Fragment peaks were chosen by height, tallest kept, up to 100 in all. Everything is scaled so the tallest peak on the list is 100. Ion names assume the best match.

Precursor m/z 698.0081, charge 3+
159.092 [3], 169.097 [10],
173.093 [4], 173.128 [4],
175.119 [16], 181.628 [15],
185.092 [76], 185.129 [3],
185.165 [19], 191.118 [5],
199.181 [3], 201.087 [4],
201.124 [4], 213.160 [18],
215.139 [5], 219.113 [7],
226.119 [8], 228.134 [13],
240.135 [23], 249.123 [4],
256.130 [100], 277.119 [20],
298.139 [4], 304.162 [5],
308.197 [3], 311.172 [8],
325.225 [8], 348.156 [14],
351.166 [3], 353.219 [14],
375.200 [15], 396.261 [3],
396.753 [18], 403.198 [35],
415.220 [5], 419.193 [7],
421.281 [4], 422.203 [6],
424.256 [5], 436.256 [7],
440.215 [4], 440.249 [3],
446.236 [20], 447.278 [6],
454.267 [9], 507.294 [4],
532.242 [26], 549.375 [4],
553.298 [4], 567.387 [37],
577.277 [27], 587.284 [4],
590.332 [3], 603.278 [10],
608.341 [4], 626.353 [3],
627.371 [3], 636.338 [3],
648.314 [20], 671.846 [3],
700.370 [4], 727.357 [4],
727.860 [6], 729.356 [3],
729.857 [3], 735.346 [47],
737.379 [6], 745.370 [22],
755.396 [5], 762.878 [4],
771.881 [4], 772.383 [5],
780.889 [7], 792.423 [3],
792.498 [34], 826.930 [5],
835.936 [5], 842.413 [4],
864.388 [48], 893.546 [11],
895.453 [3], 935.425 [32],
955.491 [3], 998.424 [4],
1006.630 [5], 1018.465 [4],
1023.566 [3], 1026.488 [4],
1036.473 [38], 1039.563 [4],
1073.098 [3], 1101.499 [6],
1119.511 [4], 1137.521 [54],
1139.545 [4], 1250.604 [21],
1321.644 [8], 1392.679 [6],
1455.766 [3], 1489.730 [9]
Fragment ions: y1 (175.119), y2 (304.162), y3 (375.200), y4 (446.236), y5 (577.277), y6 (648.314), y7 (735.346), y8 (864.388), y9 (935.425), y10 (1036.473), y11 (1137.521), y12 (1250.604), y13 (1321.644), y14 (1392.679), y15 (1489.730), y15^2 (745.370), y16^2 (780.889), b2 (185.092), b3 (256.130), b4 (403.198), b5 (532.242), b6 (603.278), b9 (842.413), b10 (955.491), y10-H2O (1018.465), y11-H2O (1119.511), y16-H2O^2 (771.881), y16-NH3^2 (772.383), a3 (228.134), int(AP) (169.097), int(TA) (173.093), int(AL) (185.129), int(AF-CO) (191.118), int(EA) (201.087), int(LT) (215.139), int(AF) (219.113), int(APA) (240.135), int(FE-CO) (249.123), int(FE) (277.119), int(EAP) (298.139), int(APAA) (311.172), int(AFE) (348.156), int(PAAL) (353.219), int(AAFE) (419.193), int(PAALT) (454.267)
Match: (ac)-AAAFEAPAALTTAESAMAAER (99%)
Modifications: acetylation on the N-terminus; Formula: C89H142N24O32S; Theoretical neutral mass: 2090.9943 Da; Share of listed intensity explained: 70%; Backbone bonds with an ion: 19 of 20; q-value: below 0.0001; Protein match: Probable ATP-dependent RNA helicase DDX20 (Ddx20, A0A8C2QHV1); Position in protein: 2-22; Species: Cricetulus griseus
Probably co-isolated: VLVDSLVEDDRTLQSLLTPQPPLLK [z=4] - b2 (213.160), y5 (567.387), b6 (627.371), y7 (792.498), y8 (893.546), y9 (1006.630), b13 (1455.766)

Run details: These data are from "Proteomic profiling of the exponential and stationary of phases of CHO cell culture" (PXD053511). The sample was obtained from Cricetulus griseus. The sample: strain: CHO-K1GS (non-antibody producing); material: cell pellet; medium: CD FortiCHO with 4 mM L-glutamine; treatment: cycloheximide before harvest; dose: 100 µg/ml for 5 min; time: 96 h (exponential phase). The digestion used trypsin. Data were collected with HCD fragmentation on Orbitrap Eclipse.